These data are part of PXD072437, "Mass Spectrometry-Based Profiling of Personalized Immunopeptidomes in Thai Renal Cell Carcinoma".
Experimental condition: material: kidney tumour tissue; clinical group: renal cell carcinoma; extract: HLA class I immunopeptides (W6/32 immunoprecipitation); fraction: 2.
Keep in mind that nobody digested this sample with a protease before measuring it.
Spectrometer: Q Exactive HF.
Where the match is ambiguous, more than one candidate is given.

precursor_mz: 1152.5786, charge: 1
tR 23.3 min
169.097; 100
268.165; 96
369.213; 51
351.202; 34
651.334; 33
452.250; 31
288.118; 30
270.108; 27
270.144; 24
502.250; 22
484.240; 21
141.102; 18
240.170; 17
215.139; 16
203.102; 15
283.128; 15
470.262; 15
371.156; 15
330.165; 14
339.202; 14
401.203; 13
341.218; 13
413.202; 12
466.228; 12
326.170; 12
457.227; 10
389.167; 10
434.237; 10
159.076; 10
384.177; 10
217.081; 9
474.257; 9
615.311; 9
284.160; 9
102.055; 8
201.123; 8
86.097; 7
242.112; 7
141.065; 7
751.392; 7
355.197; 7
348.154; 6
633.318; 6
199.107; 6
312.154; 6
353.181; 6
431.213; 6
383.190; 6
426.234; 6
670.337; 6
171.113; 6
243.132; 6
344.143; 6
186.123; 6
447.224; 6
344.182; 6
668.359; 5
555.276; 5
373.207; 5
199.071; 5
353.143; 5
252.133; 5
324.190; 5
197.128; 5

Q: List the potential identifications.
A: ASELTPAVTTY
P(correct): 0.99
Runners-up: none

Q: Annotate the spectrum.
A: [(86.097, "imm L/I"), (102.055, "imm E"), (159.076, "b2"), (283.128, "y2"), (288.118, "b3"), (373.207, "a4"), (384.177, "y3"), (401.203, "b4"), (474.257, "a5"), (484.240, "b5-H2O"), (502.250, "b5"), (633.318, "y6-H2O"), (651.334, "y6"), (670.337, "b7"), (751.392, "b8-H2O")]

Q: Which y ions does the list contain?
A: y2, y3 and y6.

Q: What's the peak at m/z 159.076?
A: The signal at m/z 159.076 is annotated b2: the first 2 residues (AS), charge 1+.